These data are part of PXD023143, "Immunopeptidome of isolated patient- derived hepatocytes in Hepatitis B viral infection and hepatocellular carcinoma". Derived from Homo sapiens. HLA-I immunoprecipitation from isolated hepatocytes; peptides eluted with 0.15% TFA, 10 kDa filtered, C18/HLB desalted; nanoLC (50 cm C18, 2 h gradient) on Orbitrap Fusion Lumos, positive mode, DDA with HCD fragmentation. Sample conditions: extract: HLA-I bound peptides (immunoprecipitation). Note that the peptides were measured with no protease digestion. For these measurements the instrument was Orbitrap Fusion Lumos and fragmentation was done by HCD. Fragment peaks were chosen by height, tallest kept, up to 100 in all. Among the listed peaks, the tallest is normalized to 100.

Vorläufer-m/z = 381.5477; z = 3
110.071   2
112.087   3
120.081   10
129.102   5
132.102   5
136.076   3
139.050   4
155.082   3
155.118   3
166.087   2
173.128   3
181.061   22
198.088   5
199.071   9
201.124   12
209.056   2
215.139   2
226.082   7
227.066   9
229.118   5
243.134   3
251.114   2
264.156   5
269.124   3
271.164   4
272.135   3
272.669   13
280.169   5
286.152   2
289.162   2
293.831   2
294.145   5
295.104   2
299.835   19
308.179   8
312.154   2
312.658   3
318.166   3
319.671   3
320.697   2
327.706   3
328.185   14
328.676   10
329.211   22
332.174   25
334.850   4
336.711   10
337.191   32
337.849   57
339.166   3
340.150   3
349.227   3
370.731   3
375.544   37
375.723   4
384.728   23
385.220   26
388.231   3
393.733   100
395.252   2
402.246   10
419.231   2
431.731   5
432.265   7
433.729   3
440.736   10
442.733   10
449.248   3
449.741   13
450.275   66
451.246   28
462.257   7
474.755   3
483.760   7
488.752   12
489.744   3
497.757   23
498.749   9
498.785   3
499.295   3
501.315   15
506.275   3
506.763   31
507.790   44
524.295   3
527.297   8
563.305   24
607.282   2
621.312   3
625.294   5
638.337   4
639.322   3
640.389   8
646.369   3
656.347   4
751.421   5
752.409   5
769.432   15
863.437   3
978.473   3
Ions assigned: 132.102 -> y1, 402.246 -> y3, 501.315 -> y4, 329.211 -> y5^2+, 393.733 -> y6^2+, 450.275 -> y7^2+, 507.790 -> y8^2+, 449.248 -> b7^2+, 506.275 -> b8^2+, 229.118 -> y2-NH3, 385.220 -> y3-NH3, 640.389 -> y5-NH3, 320.697 -> y5-NH3^2+, 769.432 -> y6-NH3, 384.728 -> y6-H2O^2+, 498.785 -> y8-H2O^2+, 226.082 -> b2-H2O, 227.066 -> b2-NH3, 339.166 -> b3-H2O, 340.150 -> b3-NH3, 625.294 -> b5-NH3, 312.658 -> b5-H2O^2+, 440.736 -> b7-NH3^2+, 497.757 -> b8-NH3^2+, 375.544 -> parent-H2O^3+, 215.139 -> int(LE-CO), 243.134 -> int(LE), 286.152 -> int(ER), 112.087 -> imm. R-NH3
ID: QDLERVRNL (prob. 0.99)
Precursor error: +0.8 ppm
Intensity explained: 46%
Bonds covered: 8 of 8
Neutral mass: 1141.621 Da
Order not fixed by the main ion series: none